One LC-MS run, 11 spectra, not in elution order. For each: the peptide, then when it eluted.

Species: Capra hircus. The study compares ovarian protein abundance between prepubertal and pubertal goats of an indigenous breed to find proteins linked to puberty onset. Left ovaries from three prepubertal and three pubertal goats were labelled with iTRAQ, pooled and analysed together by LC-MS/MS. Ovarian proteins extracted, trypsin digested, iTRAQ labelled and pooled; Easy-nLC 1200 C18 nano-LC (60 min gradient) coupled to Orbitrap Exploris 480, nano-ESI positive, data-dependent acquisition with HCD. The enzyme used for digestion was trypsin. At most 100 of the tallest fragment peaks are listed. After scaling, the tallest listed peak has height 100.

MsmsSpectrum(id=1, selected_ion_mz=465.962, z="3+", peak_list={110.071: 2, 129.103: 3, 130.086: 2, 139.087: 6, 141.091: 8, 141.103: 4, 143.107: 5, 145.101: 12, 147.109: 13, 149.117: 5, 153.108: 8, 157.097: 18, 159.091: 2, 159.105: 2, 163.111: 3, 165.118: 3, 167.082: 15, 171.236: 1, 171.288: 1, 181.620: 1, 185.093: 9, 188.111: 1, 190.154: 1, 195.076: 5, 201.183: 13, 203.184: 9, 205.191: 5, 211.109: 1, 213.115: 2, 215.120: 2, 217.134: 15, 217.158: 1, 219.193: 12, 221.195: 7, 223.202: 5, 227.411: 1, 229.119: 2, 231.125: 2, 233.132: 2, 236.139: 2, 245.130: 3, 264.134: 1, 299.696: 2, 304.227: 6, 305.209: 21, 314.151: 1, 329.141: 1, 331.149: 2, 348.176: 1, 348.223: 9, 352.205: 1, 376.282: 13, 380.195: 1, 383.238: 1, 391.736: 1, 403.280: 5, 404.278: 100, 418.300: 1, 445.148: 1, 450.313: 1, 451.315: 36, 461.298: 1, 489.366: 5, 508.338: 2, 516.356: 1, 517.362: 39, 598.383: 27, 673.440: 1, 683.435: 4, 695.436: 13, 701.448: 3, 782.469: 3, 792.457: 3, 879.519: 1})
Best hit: [+304.2054]-VIPSPFK[+304.2054]
Match confidence: 99%
Fragment assignments: y1 at 451.315, y2 at 598.383, y2^2 at 299.696, y3 at 695.436, y3^2 at 348.223, y4 at 782.469, y4^2 at 391.736, y5 at 879.519, b1 at 404.278, b2 at 517.362, b4 at 701.448, b4-H2O at 683.435, a1 at 376.282, a2 at 489.366, internal PS-CO at 157.097, internal PS-H2O at 167.082, internal PS at 185.093, whole tag at 305.209
Recorded at 43.3 min

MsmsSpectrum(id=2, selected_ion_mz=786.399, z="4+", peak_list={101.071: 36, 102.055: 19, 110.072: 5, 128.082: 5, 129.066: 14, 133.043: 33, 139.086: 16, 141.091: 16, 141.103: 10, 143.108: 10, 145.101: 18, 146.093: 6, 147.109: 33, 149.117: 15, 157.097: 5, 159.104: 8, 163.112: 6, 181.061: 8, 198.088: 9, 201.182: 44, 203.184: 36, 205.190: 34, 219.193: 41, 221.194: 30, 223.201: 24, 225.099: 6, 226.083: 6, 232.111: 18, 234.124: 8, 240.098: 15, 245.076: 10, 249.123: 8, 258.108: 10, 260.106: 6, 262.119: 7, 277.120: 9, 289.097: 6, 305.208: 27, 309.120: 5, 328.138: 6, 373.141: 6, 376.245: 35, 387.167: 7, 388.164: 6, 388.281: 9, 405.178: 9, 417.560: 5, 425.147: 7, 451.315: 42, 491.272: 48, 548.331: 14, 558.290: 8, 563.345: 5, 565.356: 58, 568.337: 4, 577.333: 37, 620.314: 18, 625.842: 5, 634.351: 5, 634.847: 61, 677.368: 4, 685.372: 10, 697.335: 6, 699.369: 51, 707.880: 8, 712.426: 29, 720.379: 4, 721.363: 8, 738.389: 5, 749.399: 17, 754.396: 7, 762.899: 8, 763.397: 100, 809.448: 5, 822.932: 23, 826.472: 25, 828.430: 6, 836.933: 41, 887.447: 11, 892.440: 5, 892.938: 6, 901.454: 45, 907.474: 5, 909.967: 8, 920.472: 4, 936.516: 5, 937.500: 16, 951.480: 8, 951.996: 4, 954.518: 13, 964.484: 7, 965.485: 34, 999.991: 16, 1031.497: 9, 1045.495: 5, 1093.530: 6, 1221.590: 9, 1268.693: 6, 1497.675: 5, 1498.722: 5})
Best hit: [+304.2054]-ADETK[+304.2054]DEQFEQC[+57.0215]VQNFNK[+304.2054]
Match confidence: 99%
Fragment assignments: y1 at 451.315, y2 at 565.356, y3 at 712.426, y4 at 826.472, y5 at 954.518, b1 at 376.245, b2 at 491.272, b3 at 620.314, b4 at 721.363, b5^2 at 577.333, b6 at 1268.693, b6^2 at 634.847, b7^2 at 699.369, b8^2 at 763.397, b9^2 at 836.933, b10^2 at 901.454, b11^2 at 965.485, b12^2 at 1045.495, y2-NH3 at 548.331, y4-NH3 at 809.448, y5-NH3 at 937.500, b5-H2O^2 at 568.337, b6-H2O^2 at 625.842, b8-H2O^2 at 754.396, b9-NH3^2 at 828.430, b10-H2O^2 at 892.440, b10-NH3^2 at 892.938, internal C[+57.0215]V-CO at 232.111, internal NF-CO at 234.124, internal EQ-H2O at 240.098, internal DE at 245.076, internal EQ at 258.108, internal C[+57.0215]V at 260.106, internal NF at 262.119, internal QC[+57.0215] at 289.097, internal QC[+57.0215]V at 388.164, internal K[+304.2054]DE at 677.368, immonium Q at 101.071, immonium E at 102.055, immonium C(cam) at 133.043, whole tag at 305.208
Recorded at 38.4 min

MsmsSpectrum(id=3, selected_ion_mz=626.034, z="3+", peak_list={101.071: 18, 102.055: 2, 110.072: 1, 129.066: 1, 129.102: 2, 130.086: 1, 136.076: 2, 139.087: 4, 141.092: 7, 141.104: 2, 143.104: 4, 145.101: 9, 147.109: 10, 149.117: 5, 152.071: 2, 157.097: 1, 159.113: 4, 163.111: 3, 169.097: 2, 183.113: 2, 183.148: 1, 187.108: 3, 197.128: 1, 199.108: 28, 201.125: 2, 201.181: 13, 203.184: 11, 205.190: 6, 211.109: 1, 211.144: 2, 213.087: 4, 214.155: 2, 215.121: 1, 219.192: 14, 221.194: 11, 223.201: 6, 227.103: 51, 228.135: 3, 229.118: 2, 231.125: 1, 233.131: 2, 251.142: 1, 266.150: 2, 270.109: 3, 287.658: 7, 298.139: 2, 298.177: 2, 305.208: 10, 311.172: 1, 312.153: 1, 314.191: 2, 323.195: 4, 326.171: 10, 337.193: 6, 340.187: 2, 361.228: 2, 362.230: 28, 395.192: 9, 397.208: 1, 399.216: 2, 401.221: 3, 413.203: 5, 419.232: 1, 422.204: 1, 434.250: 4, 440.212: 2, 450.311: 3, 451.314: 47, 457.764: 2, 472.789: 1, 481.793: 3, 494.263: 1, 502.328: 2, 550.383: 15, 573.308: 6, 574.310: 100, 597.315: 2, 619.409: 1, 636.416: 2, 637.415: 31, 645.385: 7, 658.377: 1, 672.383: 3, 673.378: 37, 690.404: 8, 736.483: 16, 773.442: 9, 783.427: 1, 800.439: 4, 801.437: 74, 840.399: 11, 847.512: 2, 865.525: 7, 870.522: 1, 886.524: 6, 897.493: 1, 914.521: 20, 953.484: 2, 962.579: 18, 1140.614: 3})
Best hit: [+304.2054]-GPDVQLPEVSVK[+304.2054]
Match confidence: 99%
Fragment assignments: y1 at 451.314, y2 at 550.383, y3 at 637.415, y4 at 736.483, y5 at 865.525, y6 at 962.579, y6^2 at 481.793, b1 at 362.230, b3 at 574.310, b4 at 673.378, b5 at 801.437, b6 at 914.521, b8 at 1140.614, y3-H2O at 619.409, y5-H2O at 847.512, y6-H2O^2 at 472.789, b5-H2O at 783.427, b6-NH3 at 897.493, a4 at 645.385, a5 at 773.442, a6 at 886.524, internal VS-CO at 159.113, internal VS-H2O at 169.097, internal LP-CO at 183.148, internal VS at 187.108, internal PE-CO at 199.108, internal EV-H2O at 211.109, internal LP at 211.144, internal PD at 213.087, internal PE at 227.103, internal VQ at 228.135, internal EV at 229.118, internal PDV at 312.153, internal PEV at 326.171, internal LPE at 340.187, internal PEVS at 413.203, internal PDVQ at 440.212, immonium Q at 101.071, immonium E at 102.055, whole tag at 305.208
Recorded at 43.2 min

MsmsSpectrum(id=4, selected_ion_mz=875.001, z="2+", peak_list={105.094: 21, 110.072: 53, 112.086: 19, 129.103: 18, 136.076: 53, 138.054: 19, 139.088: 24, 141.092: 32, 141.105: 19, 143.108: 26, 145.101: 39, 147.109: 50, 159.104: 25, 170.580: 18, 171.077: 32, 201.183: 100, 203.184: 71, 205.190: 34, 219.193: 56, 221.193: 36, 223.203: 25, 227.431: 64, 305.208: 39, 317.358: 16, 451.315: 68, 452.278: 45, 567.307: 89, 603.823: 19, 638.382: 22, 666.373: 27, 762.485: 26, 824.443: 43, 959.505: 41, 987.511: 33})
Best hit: [+304.2054]-FDVTGYPTIK[+304.2054]
Match confidence: 99%
Fragment assignments: y1 at 451.315, b1 at 452.278, b2 at 567.307, b3 at 666.373, b5 at 824.443, b6 at 987.511, a3 at 638.382, a6 at 959.505, immonium Y at 136.076
Recorded at 44.7 min

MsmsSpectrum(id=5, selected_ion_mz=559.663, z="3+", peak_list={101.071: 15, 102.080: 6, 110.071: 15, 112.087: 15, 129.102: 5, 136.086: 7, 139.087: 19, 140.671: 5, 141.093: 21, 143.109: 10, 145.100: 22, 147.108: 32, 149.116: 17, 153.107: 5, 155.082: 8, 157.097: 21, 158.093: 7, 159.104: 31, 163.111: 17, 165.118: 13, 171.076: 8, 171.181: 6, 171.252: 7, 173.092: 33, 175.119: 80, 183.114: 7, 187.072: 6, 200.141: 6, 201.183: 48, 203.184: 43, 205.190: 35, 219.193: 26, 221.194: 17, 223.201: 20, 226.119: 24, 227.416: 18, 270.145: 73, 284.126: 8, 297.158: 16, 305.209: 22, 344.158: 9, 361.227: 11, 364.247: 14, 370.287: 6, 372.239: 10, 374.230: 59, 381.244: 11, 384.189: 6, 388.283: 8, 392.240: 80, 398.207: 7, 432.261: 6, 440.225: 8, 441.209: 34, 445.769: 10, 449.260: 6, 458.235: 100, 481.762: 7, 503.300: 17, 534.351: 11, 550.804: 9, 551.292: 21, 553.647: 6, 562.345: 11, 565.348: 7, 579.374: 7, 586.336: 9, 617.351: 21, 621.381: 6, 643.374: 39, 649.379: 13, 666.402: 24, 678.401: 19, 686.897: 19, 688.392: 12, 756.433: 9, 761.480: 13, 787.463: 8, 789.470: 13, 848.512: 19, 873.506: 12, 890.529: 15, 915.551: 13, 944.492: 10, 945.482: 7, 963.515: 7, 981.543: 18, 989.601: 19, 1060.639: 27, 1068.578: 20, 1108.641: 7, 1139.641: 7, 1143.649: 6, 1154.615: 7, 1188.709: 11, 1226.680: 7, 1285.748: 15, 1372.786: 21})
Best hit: [+304.2054]-SPQAVK[+304.2054]PGER
Match confidence: 90%
Fragment assignments: y1 at 175.119, y4 at 458.235, y5 at 890.529, y5^2 at 445.769, y6 at 989.601, y7 at 1060.639, y8 at 1188.709, y9 at 1285.748, y9^2 at 643.374, b1 at 392.240, b3 at 617.351, b4 at 688.392, b5 at 787.463, y1-NH3 at 158.093, y3-NH3 at 344.158, y4-H2O at 440.225, y4-NH3 at 441.209, y5-NH3 at 873.506, y8-NH3^2 at 586.336, a1 at 364.247, internal PGE at 284.126, immonium Q at 101.071, immonium R-NH3 at 112.087
Recorded at 23.0 min

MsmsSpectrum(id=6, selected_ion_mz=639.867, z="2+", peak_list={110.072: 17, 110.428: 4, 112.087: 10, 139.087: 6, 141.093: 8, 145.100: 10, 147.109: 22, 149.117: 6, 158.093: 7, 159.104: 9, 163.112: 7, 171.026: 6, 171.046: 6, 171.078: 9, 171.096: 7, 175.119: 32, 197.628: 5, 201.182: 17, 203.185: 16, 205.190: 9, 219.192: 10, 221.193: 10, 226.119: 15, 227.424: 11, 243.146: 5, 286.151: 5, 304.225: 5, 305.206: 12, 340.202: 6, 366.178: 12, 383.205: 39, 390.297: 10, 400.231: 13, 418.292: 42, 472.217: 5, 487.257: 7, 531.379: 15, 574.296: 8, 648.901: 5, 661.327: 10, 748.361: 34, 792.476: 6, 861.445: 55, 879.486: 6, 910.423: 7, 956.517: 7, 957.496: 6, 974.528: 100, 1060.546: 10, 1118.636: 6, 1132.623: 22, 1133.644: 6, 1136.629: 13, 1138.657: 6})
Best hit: [+304.2054]-LLSSSSPQR
Match confidence: 99%
Fragment assignments: y1 at 175.119, y3 at 400.231, y4 at 487.257, y5 at 574.296, y6 at 661.327, y7 at 748.361, y8 at 861.445, b1 at 418.292, b2 at 531.379, b5 at 792.476, y1-NH3 at 158.093, y2-NH3 at 286.151, y3-NH3 at 383.205, a1 at 390.297, immonium R-NH3 at 112.087
Recorded at 30.6 min

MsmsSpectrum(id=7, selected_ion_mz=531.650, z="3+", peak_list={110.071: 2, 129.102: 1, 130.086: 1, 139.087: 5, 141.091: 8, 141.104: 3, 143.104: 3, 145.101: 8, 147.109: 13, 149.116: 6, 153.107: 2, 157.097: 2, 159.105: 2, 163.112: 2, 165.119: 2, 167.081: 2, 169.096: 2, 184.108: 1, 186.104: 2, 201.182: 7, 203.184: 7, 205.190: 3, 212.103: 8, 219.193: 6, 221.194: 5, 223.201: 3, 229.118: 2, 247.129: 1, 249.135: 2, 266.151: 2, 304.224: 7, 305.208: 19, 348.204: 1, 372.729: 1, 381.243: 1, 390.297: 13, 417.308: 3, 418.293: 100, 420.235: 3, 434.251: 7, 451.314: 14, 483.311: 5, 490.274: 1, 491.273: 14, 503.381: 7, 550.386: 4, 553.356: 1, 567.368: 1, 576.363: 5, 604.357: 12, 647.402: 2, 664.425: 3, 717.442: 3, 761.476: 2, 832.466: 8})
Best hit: [+304.2054]-EGLLDPNVK[+304.2054]
Match confidence: 99%
Fragment assignments: y1 at 451.314, y2 at 550.386, y3 at 664.425, y4 at 761.476, y4^2 at 381.243, b1 at 434.251, b2 at 491.273, b3 at 604.357, b4 at 717.442, b5 at 832.466, y3-NH3 at 647.402, y4-NH3^2 at 372.729, a3 at 576.363, whole tag at 305.208
Recorded at 39.1 min

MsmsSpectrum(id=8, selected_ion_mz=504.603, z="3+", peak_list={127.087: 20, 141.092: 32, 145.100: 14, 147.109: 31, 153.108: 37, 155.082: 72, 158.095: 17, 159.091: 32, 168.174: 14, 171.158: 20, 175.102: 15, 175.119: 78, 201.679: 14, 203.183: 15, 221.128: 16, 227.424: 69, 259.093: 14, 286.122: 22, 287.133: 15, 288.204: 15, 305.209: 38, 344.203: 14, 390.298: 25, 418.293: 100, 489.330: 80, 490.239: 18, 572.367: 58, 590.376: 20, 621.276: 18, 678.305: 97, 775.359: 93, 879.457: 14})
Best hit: [+304.2054]-IATFPGMWER
Match confidence: 99%
Fragment assignments: y1 at 175.119, y3 at 490.239, y4 at 621.276, y5 at 678.305, y6 at 775.359, b1 at 418.293, b2 at 489.330, b3 at 590.376, y1-NH3 at 158.095, y2-NH3 at 287.133, b3-H2O at 572.367, a1 at 390.298, internal PG-CO at 127.087, internal PG at 155.082, internal PGM at 286.122, immonium W at 159.091, whole tag at 305.209
Recorded at 51.7 min

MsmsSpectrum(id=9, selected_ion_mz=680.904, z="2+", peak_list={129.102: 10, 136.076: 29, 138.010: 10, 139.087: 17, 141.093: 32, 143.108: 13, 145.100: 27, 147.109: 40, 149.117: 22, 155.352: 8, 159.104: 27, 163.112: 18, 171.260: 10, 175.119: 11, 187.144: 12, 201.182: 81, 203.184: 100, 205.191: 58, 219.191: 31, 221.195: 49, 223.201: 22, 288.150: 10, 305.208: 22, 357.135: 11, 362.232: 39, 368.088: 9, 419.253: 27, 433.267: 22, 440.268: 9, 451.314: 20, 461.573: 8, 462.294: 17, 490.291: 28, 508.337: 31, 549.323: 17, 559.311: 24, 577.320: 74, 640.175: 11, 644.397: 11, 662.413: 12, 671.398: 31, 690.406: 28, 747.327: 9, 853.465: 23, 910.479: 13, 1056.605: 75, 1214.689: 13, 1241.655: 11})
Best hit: [+304.2054]-GGASIYGK[+304.2054]
Match confidence: 99%
Fragment assignments: y1 at 451.314, y2 at 508.337, y3 at 671.398, b1 at 362.232, b2 at 419.253, b3 at 490.291, b4 at 577.320, b5 at 690.406, b6 at 853.465, b7 at 910.479, b4-H2O at 559.311, a3 at 462.294, a4 at 549.323, a5 at 662.413, immonium Y at 136.076
Recorded at 28.1 min

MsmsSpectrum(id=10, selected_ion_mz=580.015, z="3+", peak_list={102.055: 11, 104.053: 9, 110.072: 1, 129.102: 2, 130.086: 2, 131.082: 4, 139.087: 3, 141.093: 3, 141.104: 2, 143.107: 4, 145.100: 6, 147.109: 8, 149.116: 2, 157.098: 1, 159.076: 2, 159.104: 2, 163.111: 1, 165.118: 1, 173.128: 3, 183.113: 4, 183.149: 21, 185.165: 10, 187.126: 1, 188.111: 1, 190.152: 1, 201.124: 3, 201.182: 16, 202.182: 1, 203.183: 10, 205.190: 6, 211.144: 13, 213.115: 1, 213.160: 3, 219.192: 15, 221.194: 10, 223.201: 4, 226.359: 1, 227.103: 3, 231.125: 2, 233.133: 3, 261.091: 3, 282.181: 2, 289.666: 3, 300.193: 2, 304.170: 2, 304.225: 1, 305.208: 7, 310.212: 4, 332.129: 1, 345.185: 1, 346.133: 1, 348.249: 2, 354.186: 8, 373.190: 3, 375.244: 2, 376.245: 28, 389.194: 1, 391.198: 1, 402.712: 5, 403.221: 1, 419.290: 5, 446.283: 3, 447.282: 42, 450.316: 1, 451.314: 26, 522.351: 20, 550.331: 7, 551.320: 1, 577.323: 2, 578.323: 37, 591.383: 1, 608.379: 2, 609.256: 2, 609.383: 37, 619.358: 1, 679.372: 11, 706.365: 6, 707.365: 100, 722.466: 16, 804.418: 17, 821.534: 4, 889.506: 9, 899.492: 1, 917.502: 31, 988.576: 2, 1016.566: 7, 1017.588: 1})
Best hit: [+304.2054]-AAMEPIVISAK[+304.2054]
Match confidence: 99%
Fragment assignments: y1 at 451.314, y2 at 522.351, y3 at 609.383, y4 at 722.466, y5 at 821.534, b1 at 376.245, b2 at 447.282, b3 at 578.323, b4 at 707.365, b5 at 804.418, b6 at 917.502, b7 at 1016.566, b6-H2O at 899.492, a1 at 348.249, a2 at 419.290, a3 at 550.331, a4 at 679.372, a6 at 889.506, a7 at 988.576, internal SA-CO at 131.082, internal SA at 159.076, internal IS-CO at 173.128, internal IS-H2O at 183.113, internal PI-CO at 183.149, internal IV-CO at 185.165, internal IS at 201.124, internal PI at 211.144, internal IV at 213.160, internal EP at 227.103, internal ME at 261.091, internal PIV at 310.212, immonium E at 102.055, immonium M at 104.053, whole tag at 305.208
Recorded at 43.8 min

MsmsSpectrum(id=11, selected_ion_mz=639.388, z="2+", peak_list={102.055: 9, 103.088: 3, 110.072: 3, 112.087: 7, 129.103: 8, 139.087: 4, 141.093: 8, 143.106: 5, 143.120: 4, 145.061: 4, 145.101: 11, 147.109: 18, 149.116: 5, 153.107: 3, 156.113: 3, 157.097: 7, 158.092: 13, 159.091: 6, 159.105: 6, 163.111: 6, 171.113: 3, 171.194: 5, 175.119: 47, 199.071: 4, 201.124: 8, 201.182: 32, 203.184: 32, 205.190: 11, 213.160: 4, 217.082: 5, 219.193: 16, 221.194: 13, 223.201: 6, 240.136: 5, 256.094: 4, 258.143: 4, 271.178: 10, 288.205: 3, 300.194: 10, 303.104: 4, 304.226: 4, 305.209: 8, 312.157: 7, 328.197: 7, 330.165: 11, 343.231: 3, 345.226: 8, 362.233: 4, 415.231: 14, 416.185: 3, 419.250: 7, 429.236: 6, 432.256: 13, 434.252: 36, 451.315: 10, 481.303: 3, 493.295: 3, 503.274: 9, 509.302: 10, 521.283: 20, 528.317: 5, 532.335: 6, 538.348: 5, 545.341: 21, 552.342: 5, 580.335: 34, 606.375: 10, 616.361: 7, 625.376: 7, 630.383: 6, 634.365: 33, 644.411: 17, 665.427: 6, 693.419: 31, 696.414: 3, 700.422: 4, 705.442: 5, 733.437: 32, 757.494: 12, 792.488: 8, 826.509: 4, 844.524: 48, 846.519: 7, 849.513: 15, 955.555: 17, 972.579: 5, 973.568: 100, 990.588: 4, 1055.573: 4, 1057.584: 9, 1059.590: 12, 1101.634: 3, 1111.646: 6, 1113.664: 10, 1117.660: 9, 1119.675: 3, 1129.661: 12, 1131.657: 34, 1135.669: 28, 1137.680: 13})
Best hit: [+304.2054]-ESLVISGLR
Match confidence: 99%
Fragment assignments: y1 at 175.119, y2 at 288.205, y3 at 345.226, y4 at 432.256, y5 at 545.341, y6 at 644.411, y7 at 757.494, y8 at 844.524, b1 at 434.252, b2 at 521.283, b3 at 634.365, b4 at 733.437, b5 at 846.519, b7 at 990.588, y1-NH3 at 158.092, y2-NH3 at 271.178, y3-NH3 at 328.197, y4-NH3 at 415.231, y5-NH3 at 528.317, y8-H2O at 826.509, b2-H2O at 503.274, b3-H2O at 616.361, b7-H2O at 972.579, a2 at 493.295, a3 at 606.375, a4 at 705.442, p-H2O^2 at 630.383, internal ISG-H2O at 240.136, internal ISG at 258.143, internal SLV at 300.194, immonium E at 102.055, immonium R-NH3 at 112.087
Probably co-isolated: [+304.2054]-GFALVGVGSEASSK[+304.2054], 3+, precursor 639.70. Ions: y1 at 451.315, b2 at 509.302, y2 at 538.348, b3 at 580.335, b4 at 693.419, b5 at 792.488, b6 at 849.513
Recorded at 43.0 min